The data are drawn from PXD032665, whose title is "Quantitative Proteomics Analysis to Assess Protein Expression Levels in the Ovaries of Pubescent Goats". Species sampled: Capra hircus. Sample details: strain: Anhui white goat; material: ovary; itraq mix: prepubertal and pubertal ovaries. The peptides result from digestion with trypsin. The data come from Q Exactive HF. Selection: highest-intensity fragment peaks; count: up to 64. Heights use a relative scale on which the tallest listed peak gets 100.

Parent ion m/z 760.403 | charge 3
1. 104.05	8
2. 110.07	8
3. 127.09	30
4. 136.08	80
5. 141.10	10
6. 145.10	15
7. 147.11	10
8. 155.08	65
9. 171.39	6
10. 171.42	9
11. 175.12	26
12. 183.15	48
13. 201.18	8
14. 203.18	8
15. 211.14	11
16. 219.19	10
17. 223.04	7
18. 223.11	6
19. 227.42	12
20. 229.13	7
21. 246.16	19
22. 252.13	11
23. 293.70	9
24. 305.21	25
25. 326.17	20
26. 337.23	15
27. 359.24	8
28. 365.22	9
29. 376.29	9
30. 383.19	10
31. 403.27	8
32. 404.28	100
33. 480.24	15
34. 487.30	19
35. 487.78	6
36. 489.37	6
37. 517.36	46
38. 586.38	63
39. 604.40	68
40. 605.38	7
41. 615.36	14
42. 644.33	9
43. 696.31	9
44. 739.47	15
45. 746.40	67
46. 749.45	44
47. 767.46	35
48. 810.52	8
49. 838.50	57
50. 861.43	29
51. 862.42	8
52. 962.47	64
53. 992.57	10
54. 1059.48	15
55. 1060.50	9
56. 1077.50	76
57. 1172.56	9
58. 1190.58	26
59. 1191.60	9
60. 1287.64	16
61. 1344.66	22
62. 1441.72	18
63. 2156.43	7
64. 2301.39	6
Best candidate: (itraq8)-VLSYAPGPLDTDMQQLAR
Confidence in the match: very strong, 99%
Other contenders: none close
Modified residues: an iTRAQ 8-plex tag on the N-terminus | Molecular formula: C93[13C]7H163N26[15N]O31S | Intensity explained: 85% | Cleavages seen: 17 of 17 | Source protein: Sepiapterin reductase (SPR, A0A452FWA7) | Position in protein: 199-216 | Taxon: Capra hircus | Neutral mass: 2278.187 Da | Residues whose order the peaks leave open: none
Fragment assignments: {"imm(M)": 104.05, "internal PG-CO": 127.09, "imm(Y)": 136.08, "internal PG": 155.08, "y1": 175.12, "internal PL-CO": 183.15, "internal PL": 211.14, "y2-NH3": 229.13, "y2": 246.16, "internal PGP": 252.13, "whole tag": 305.21, "internal PLD": 326.17, "y3": 359.24, "internal PGPL": 365.22, "a1": 376.29, "internal GPLD": 383.19, "b1": 404.28, "internal PGPLD": 480.24, "y4": 487.30, "a2": 489.37, "b2": 517.36, "b3-H2O": 586.38, "b3": 604.40, "y5": 615.36, "y11(2+)": 644.33, "a4": 739.47, "y6": 746.40, "b4-H2O": 749.45, "b4": 767.46, "b5": 838.50, "y7": 861.43, "y8": 962.47, "b7": 992.57, "y9-H2O": 1059.48, "y9": 1077.50, "y10-H2O": 1172.56, "y10": 1190.58, "y11": 1287.64, "y12": 1344.66, "y13": 1441.72}